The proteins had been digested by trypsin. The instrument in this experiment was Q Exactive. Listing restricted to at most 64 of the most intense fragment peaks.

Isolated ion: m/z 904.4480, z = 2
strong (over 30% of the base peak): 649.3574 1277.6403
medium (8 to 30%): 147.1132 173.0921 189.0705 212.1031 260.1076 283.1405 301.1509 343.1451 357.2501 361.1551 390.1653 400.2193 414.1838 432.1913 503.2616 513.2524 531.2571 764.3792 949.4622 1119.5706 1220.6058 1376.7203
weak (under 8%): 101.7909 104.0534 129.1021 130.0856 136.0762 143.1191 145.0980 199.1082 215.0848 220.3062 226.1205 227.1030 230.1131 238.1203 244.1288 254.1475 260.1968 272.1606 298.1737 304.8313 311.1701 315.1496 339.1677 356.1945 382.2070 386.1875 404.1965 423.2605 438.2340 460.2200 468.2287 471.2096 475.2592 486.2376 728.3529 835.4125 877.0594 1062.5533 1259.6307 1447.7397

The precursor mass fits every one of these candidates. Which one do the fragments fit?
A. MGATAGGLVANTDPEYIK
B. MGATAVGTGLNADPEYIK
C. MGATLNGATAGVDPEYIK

B
Matches among the b and y ions: 11 for A, 18 for B and 10 for C.

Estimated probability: 0.99
Ions assigned:
- 104.0534: Imm-M
- 129.1021: y1-H2O
- 130.0856: y1-NH3
- 136.0762: Imm-Y
- 145.0980: internal AT-CO
- 147.1132: y1
- 173.0921: internal AT
- 189.0705: b2
- 199.1082: internal PE-CO
- 212.1031: internal GAT-H2O
- 226.1205: internal ATA-H2O
- 227.1030: internal PE
- 230.1131: internal GAT
- 244.1288: internal ATA
- 260.1076: b3
- 260.1968: y2
- 272.1606: internal TAV
- 301.1509: internal GATA
- 343.1451: b4-H2O
- 356.1945: internal GLNA
- 361.1551: b4
- 390.1653: internal PEY
- 404.1965: a5
- 414.1838: b5-H2O
- 423.2605: y3
- 432.1913: b5
- 503.2616: a6
- 513.2524: b6-H2O
- 531.2571: b6
- 649.3574: y5
- 728.3529: b9-H2O
- 764.3792: y6
- 835.4125: y7
- 949.4622: y8
- 1062.5533: y9
- 1119.5706: y10
- 1220.6058: y11
- 1259.6307: y12-H2O
- 1277.6403: y12
- 1376.7203: y13
- 1447.7397: y14